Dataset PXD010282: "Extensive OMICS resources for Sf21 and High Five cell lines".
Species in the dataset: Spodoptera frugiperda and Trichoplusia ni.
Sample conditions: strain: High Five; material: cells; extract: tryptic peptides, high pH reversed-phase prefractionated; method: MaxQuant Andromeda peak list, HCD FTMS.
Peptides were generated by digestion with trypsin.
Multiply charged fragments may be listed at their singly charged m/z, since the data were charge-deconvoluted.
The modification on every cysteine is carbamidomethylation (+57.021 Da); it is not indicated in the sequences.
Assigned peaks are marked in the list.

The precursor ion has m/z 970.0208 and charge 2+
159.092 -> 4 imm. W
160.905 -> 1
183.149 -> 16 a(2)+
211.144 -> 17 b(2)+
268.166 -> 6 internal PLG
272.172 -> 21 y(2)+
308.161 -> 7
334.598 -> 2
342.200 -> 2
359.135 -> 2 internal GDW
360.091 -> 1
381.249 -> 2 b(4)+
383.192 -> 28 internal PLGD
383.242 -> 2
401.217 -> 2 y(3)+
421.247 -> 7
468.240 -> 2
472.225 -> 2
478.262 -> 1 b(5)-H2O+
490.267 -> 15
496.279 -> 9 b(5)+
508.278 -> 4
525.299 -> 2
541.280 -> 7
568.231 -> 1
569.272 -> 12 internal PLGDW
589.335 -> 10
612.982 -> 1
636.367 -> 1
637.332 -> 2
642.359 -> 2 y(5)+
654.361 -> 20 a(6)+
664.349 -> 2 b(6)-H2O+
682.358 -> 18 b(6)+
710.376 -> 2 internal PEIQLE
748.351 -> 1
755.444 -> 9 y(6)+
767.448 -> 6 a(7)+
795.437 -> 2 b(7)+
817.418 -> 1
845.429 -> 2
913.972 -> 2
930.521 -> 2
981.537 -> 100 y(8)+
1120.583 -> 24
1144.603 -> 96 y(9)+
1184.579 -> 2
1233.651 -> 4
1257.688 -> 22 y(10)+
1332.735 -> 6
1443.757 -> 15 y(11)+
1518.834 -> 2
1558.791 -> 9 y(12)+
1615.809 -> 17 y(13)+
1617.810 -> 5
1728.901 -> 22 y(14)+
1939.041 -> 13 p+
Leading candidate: LPLGDWIYPEIQLEPR - 99%
Formula: C92H139N21O25 | Precursor error: +1.0 ppm | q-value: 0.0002 | Species: Trichoplusia ni | Residues whose order the peaks leave open: L1-P2, P9-E10, Q12-L13, P15-R16